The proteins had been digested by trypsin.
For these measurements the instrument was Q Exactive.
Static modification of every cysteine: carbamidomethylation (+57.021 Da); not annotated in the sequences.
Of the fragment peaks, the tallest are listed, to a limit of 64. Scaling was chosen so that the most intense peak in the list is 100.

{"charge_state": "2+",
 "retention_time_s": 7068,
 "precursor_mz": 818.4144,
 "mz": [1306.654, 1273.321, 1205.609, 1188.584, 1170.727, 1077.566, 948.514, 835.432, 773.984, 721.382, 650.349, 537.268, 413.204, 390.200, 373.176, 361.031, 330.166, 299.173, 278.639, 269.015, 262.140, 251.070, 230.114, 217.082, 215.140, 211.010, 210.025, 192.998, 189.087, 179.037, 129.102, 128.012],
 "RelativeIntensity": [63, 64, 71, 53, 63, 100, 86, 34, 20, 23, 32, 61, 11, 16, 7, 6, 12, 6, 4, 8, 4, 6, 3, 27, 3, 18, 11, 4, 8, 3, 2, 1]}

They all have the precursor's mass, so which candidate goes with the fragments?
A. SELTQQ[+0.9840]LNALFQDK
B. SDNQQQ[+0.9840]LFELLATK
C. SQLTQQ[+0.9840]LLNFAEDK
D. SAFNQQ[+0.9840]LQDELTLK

Option A: SELTQQ[+0.9840]LNALFQDK.

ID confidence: very high, 98%
Fragment matches:
mz,ion
129.102,y1-H2O
189.087,a2
215.140,int LT
217.082,b2
230.114,int TQ
262.140,y2
299.173,int LNA
330.166,b3
373.176,y3-NH3
390.200,y3
413.204,b4-H2O
537.268,y4
650.349,y5
721.382,y6
835.432,y7
948.514,y8
1077.566,y9
1188.584,y10-NH3
1205.609,y10
1306.654,y11